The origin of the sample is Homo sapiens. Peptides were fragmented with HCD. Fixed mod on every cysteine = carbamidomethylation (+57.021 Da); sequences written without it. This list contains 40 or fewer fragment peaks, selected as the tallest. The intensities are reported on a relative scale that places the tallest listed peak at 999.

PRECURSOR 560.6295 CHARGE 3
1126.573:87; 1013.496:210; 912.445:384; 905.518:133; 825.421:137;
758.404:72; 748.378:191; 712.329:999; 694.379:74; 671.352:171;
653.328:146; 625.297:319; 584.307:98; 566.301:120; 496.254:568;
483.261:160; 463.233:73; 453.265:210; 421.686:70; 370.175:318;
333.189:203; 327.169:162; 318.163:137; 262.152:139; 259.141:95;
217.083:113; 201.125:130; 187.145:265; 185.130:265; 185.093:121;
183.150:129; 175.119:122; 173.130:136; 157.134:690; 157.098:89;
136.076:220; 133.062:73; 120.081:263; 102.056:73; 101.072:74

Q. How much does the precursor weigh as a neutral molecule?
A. 1678.867 Da, where the mass equals 3 times (m/z − 1.00728).

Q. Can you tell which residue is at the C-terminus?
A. Residue: arginine (R).

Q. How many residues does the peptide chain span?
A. The peptide has 16 residues.

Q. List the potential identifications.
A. ALPSGQLTSLSEYASR
Certainty: 99%
Other candidates: -

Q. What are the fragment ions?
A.
101.07: immonium Q
102.06: immonium E
136.08: immonium Y
157.10: PS-CO internal
157.13: a2+
173.13: SL-CO internal
175.12: y1+
185.09: PS internal
185.13: b2+
201.13: SL internal
217.08: SE internal
262.15: y2+
333.19: y3+
370.18: PSGQ internal
483.26: PSGQL internal
496.25: y4+
584.31: PSGQLT internal
625.30: y5+
712.33: y6+
748.38: y14++
825.42: y7+
912.45: y8+
1013.50: y9+
1126.57: y10+

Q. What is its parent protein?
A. Heat shock protein 75 kDa, mitochondrial (TRAP1, Q12931), residues 474 to 489.